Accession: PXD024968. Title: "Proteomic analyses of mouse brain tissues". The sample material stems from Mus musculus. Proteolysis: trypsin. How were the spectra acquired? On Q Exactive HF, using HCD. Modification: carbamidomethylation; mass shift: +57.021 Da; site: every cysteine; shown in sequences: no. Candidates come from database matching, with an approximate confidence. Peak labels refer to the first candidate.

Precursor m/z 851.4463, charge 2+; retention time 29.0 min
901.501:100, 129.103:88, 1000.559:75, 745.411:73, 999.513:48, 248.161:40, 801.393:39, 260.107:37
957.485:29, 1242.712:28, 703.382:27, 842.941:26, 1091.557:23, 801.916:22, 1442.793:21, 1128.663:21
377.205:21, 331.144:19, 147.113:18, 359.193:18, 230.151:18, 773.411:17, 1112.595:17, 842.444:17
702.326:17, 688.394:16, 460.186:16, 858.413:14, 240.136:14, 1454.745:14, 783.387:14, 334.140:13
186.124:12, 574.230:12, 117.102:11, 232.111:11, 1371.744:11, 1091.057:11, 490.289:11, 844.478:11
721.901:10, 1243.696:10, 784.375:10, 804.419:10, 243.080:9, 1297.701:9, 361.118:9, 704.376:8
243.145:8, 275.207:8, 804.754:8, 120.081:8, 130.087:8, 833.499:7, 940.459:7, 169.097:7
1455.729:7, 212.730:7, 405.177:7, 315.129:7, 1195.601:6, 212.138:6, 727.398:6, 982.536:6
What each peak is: y1 +K 147.11 | y2 +T 248.16 | y3 +E 377.21 | y4 +I 490.29 | y6 +PT 688.39 | y7 +G 745.41 | y8 +V 844.48 | y9 +G 901.50 | y10 +V 1000.56 | y11 +K 1128.66 | y12 +N 1242.71 | y13 +E 1371.74 | y14 +A 1442.79 | y14^2+ 721.90 | y15^2+ +C 801.92 | b2 +VC 260.11 | b3 +A 331.14 | b4 +E 460.19 | b5 +N 574.23 | b6 +K 702.33 | b7 +V 801.39 | b8 +G 858.41 | b9 +V 957.49 | b14 1454.75 | y1-H2O 129.10 | y1-NH3 130.09 | y2-H2O 230.15 | y3-H2O 359.19 | y7-H2O 727.40 | b7-H2O 783.39 | b7-NH3 784.38 | b9-NH3 940.46 | a2 232.11 | p-H2O^2+ 842.44 | p-NH3^2+ 842.94 | internal NK 243.15 | internal AEN 315.13 | internal CAE 361.12
Match: VCAENKVGVGPTIETK (0.99)
Theoretical neutral mass: 1700.8767 Da
Cleavages seen: 14 of 15
Protein match: Titin (Ttn, A2ASS6)
Protein positions: 19863-19878
Protein's organism: Mus musculus
Precursor neutral mass: 1700.878 Da
Order taken from the database: P11-T12